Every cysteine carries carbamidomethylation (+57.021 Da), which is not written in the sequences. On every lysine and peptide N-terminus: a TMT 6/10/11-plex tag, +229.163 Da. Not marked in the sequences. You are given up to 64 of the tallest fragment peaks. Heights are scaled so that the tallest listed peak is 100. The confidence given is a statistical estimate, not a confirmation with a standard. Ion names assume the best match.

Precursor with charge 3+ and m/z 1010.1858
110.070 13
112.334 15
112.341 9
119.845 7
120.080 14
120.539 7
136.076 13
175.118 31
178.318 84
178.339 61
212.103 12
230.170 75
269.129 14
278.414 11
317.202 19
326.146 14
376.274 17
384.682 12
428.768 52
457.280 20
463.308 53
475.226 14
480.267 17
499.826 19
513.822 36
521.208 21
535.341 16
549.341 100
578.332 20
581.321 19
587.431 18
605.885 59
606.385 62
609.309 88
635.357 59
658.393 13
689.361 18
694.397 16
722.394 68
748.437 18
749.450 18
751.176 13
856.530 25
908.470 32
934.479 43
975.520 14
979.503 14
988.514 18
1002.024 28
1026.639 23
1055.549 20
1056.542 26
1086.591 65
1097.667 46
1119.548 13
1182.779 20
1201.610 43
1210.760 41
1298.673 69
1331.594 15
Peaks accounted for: 549.34 b7^2+, 230.17 tag ion, 606.39 b8^2+ isotope, 635.36 y4, 605.89 b8^2+, 463.31 y2, 428.77 b4^2+, 1097.67 b7, 1210.76 b8, 513.82 b6^2+, 908.47 y6, 856.53 b4, 1026.64 b6, 1055.55 y7, 578.33 y3, 457.28 b5^2+, 587.43 b1, 748.44 y5, 376.27 y1, 120.08 F immonium, 326.15 int. PNN, 136.08 Y immonium
Top candidate: KGPDGLALPNNYCDFCLGDSK [firm, 99%]
PTMs: only the fixed ones
Elemental formula: C124[13C]12H213N30[15N]3O40S2
Theoretical neutral mass: 3027.5403 Da
Matched intensity: 45%
Backbone bonds with an ion: 13 of 20
Source protein: Zinc finger protein ubi-d4 (DPF2, Q92785)
Neutral mass: 3027.536 Da
Order not shown by the fragments: G2-D4, P9-D14

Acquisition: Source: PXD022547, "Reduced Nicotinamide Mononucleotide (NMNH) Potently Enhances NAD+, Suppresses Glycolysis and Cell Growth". Sample species: Homo sapiens. Sample details: material: cultured cells. The enzyme used for digestion was trypsin. These are HCD spectra acquired on Orbitrap Fusion Lumos.